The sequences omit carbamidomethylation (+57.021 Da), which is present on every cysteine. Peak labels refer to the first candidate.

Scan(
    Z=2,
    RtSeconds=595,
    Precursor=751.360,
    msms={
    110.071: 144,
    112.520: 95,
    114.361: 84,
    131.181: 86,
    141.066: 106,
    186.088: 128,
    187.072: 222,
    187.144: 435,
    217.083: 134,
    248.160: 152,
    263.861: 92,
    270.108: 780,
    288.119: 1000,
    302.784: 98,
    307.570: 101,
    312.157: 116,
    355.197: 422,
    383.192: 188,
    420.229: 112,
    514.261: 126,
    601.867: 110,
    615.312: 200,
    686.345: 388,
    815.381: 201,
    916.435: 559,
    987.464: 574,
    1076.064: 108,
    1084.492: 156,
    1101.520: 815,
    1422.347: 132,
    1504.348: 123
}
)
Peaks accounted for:
ion	m/z
y2	248.160
y4	514.261
y5	615.312
y6	686.345
y7	815.381
y8	916.435
y9	987.464
y10	1101.520
b2	187.072
b3	288.119
y10-17	1084.492
b3-18	270.108
b4-18	383.192
internal NA	186.088
internal DT	217.083
Imm-H	110.071
Suggested sequence: ADTINATEATHETK
Estimated confidence: confident, 99%
Not ruled out: -
Elemental formula: C61H100N18O26; Calculated mass: 1500.7056 Da; Intensity explained: 72%; Bond coverage: 10 of 13; Precursor neutral mass: 1500.705 Da

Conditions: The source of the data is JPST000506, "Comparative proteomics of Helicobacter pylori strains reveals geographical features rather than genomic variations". Conditions of this sample: organism: Helicobacter pylori. Proteins were subjected to digestion with trypsin.